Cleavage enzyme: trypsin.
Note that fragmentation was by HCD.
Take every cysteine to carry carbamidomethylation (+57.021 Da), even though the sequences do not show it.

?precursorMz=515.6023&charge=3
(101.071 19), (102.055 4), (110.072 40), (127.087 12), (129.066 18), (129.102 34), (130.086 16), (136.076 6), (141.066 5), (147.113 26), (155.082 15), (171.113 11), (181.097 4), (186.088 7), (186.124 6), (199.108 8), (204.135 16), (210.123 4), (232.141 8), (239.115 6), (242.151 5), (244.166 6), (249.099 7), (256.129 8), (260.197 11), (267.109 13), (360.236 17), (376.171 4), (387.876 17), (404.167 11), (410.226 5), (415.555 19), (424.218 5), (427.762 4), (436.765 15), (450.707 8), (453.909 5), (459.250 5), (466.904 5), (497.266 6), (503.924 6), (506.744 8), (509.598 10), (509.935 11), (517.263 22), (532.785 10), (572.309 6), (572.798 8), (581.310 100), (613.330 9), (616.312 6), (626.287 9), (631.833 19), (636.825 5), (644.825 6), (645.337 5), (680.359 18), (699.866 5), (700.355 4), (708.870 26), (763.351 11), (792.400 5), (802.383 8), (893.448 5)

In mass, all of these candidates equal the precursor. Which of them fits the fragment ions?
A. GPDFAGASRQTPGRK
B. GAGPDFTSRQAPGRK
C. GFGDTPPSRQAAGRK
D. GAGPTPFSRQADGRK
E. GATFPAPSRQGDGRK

Option D: GAGPTPFSRQADGRK.

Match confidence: 99%
Assigned peaks: 101.071 a2 | 127.087 internal GP-28 | 129.066 b2 | 129.102 y1-18 | 130.086 y1-17 | 147.113 y1 | 155.082 internal GP | 171.113 internal PT-28 | 181.097 internal PT-18 | 186.088 b3 | 199.108 internal PT | 256.129 internal GPT | 360.236 y3 | 453.909 y12^3+ | 459.250 y8^2+ | 509.598 parent-18^3+ | 509.935 parent-18^3+ iso1 | 532.785 y9^2+ | 572.309 y10-18^2+ | 572.798 y10-17^2+ | 581.310 y10^2+ | 631.833 y11^2+ | 680.359 y12^2+ | 699.866 y13-18^2+ | 700.355 y13-17^2+ | 708.870 y13^2+